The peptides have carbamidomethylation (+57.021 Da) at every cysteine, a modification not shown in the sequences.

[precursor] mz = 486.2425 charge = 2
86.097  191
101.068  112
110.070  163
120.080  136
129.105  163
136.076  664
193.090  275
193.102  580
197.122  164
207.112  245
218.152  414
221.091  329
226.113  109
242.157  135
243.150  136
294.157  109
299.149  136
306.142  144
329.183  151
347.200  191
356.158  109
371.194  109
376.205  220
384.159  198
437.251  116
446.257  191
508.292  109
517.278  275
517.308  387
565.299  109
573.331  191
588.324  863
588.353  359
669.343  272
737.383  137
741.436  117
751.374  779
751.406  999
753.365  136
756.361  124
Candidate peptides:
1. GYYAAVEAK [very high, 99%]
PTMs: none | Theoretical neutral mass: 970.4760 Da | Explained intensity: 47% | Bonds covered: 6 of 8 | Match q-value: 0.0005 | Species: Homo sapiens | Measured neutral mass: 970.470 Da | Residues the ladder does not order: G1-Y2, A8-K9
Ion assignments: 136.076: imm(Y), 218.152: y2+, 221.091: b2+, 329.183: y3-H2O+, 347.200: y3+, 356.158: a3+, 371.194: int. AAVE, 376.205: y7++, 384.159: b3+, 446.257: y4+, 517.308: y5+, 588.324: y6+, 751.406: y7+

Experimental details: Species of origin: Homo sapiens. The sample was digested using trypsin. The mass spectrometer was TripleTOF 5600.